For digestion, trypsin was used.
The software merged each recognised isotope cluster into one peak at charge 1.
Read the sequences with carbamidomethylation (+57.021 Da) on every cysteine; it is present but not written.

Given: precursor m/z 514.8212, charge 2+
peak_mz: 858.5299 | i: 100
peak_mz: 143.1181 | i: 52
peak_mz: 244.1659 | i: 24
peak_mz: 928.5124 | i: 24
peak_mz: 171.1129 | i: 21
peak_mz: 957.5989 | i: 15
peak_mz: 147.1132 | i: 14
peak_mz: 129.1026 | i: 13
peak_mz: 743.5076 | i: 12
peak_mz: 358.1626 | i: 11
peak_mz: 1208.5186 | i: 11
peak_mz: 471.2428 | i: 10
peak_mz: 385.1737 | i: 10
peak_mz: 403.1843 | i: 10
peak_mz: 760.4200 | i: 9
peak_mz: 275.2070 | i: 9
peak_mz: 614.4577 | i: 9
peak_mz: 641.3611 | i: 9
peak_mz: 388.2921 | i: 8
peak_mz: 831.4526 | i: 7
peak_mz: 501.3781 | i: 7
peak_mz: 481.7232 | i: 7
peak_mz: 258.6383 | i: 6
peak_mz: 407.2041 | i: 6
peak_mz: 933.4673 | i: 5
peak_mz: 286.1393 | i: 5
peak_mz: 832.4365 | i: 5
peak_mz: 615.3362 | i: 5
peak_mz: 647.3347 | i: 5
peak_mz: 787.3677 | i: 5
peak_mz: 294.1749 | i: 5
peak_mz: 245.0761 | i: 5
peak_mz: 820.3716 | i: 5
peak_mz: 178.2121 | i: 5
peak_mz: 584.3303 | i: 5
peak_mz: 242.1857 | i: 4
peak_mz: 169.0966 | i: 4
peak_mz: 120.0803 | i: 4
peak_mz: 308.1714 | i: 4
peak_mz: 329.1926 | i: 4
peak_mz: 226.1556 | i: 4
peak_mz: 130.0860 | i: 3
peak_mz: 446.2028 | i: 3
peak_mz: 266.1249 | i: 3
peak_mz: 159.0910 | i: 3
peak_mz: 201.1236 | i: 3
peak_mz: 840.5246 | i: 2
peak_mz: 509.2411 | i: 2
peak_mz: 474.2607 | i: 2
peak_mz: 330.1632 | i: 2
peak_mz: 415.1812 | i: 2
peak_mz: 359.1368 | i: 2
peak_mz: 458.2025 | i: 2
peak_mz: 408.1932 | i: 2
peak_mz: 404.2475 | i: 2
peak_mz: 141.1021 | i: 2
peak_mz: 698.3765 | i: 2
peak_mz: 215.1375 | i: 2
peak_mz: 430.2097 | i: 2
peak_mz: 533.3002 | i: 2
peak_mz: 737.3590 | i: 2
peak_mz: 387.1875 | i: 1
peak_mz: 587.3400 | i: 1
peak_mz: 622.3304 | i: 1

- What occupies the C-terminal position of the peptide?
  The residue is lysine (K).

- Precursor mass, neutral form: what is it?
  The neutral mass is 1027.628 Da, from (m/z − 1.00728) × 2.

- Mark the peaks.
  858.53 → y7
143.12 → a2
171.11 → b2
957.60 → y8
147.11 → y1
129.10 → y1-H2O
743.51 → y6
358.16 → internal DEL
471.24 → internal DELL
275.21 → y2
614.46 → y5
641.36 → b6
388.29 → y3
501.38 → y4
286.14 → b3
245.08 → internal DE
242.19 → internal LK
130.09 → y1-NH3
840.52 → y7-H2O
415.18 → b4
387.19 → a4

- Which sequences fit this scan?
  AVDELLLKK
Estimated probability: 0.99

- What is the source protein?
  Uncharacterized protein LOC113497512 (LOC113497512, A0A7E5VX29, Trichoplusia ni), residues 420 to 428.